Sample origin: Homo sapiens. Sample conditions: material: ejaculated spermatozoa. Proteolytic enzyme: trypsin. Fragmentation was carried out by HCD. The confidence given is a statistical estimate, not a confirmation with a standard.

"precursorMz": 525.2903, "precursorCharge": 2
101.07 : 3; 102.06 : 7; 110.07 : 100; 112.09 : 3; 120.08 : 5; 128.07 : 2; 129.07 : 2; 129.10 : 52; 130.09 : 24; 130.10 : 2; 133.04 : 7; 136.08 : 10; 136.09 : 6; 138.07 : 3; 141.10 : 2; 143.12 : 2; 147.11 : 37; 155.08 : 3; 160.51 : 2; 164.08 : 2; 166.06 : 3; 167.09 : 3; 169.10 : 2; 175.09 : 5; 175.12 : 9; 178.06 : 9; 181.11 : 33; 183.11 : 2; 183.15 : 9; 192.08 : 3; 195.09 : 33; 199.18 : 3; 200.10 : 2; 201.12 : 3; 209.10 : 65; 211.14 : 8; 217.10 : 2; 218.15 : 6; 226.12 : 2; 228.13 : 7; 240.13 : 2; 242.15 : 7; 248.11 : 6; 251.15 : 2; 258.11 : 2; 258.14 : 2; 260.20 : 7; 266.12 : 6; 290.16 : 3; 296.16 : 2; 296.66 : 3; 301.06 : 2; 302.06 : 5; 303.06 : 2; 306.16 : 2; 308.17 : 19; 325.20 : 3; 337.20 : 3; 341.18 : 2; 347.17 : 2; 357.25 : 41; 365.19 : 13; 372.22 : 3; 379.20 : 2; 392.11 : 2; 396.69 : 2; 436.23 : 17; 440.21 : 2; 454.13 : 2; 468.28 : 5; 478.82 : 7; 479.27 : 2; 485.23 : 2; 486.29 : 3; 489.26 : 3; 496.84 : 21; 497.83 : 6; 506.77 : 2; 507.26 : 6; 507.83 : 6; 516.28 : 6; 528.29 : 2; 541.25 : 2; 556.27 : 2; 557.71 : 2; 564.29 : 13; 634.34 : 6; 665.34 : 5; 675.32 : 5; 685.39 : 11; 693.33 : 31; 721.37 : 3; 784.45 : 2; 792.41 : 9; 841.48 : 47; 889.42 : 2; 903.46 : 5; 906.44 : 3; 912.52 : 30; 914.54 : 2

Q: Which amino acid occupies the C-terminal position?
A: That is lysine (K).

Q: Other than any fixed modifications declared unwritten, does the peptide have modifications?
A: No modification to report.

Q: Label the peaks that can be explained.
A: 147.11 y1 +K | 260.20 y2 +L | 357.25 y3 +P | 486.29 y4 +E | 685.39 y6 +AQ | 841.48 y8 +GV | 912.52 y9 +A | 209.10 b2 +HA | 266.12 b3 +G | 365.19 b4 +V | 436.23 b5 +A | 564.29 b6 +Q | 693.33 b7 +E | 347.17 b7++ | 903.46 b9 +PL | 129.10 y1-H2O | 130.09 y1-NH3 | 468.28 y4-H2O | 248.11 b3-H2O | 675.32 b7-H2O | 181.11 a2 | 337.20 a4 | 665.34 a7 | 516.28 precursor-H2O++ | 129.07 int AG | 183.15 int PL-CO | 200.10 int AQ | 211.14 int PL | 228.13 int AGV | 258.11 int QE | 101.07 Imm-Q | 102.06 Imm-E | 110.07 Imm-H

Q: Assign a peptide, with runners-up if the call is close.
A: HAGVAQEPLK
Probability: 99%

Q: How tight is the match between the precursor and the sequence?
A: Referenced to the computed m/z of 525.2905, the error is -0.5 ppm.

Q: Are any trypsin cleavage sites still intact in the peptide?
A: Count: 0.

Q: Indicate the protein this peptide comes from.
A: Protein TNT (C16orf82, Q7Z2V1), residues 109 to 118.

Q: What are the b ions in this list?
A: b2, b3, b4, b5, b6, b7 and b9.